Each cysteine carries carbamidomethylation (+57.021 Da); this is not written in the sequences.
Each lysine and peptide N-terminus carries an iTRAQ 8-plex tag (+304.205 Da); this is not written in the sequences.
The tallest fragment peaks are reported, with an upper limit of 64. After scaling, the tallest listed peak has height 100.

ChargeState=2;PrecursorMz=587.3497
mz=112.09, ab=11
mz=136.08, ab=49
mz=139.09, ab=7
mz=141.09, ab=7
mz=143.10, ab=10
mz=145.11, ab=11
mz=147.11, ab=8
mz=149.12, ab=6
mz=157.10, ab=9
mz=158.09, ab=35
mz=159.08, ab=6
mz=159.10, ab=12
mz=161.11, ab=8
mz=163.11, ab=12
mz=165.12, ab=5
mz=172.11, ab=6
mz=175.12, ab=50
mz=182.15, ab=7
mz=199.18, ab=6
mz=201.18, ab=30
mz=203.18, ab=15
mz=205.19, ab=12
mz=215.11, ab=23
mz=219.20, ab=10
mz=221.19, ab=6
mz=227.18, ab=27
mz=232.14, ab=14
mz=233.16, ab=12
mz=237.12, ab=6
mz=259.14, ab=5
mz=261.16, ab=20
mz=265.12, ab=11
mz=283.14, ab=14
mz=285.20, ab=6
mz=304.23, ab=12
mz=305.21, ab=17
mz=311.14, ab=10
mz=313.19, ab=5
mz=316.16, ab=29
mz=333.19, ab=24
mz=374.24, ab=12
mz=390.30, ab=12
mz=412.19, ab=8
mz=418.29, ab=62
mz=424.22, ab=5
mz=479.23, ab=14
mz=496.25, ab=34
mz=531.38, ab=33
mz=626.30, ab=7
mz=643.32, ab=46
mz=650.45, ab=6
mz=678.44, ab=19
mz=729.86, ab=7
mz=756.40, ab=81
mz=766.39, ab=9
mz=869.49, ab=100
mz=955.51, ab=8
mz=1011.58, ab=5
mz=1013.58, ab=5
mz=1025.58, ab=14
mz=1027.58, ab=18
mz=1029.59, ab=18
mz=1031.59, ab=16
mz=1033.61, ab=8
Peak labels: 175.12 = y1 +R, 232.14 = y2 +G, 333.19 = y3 +T, 496.25 = y4 +Y, 643.32 = y5 +F, 756.40 = y6 +L, 418.29 = b1 +I, 531.38 = b2 +L, 678.44 = b3 +F, 158.09 = y1-NH3, 215.11 = y2-NH3, 316.16 = y3-NH3, 479.23 = y4-NH3, 626.30 = y5-NH3, 390.30 = a1, 650.45 = a3, 159.08 = TG internal, 233.16 = LF-CO internal, 237.12 = YT-CO internal, 261.16 = LF internal, 265.12 = YT internal, 283.14 = FY-CO internal, 311.14 = FY internal, 412.19 = FYT internal, 424.22 = LFY internal, 112.09 = imm R-NH3, 136.08 = imm Y
Candidates:
  ILFYTGR: 0.99
Molecular formula: C49[13C]7H88N13[15N]O13; Mass error: -1.0 ppm; Share of listed intensity explained: 57%; Backbone bonds with an ion: 6 of 6; Protein: Tr-type G domain-containing protein (PHATRDRAFT_44833, B7FVT4); Measured neutral mass: 1172.685 Da; Stretches of unproven order: none

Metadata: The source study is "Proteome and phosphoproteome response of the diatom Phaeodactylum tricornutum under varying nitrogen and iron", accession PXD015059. The sample under study is from Phaeodactylum tricornutum. Sample conditions: material: cells. Digestion protease: trypsin. The measurements were made on LTQ Orbitrap Velos.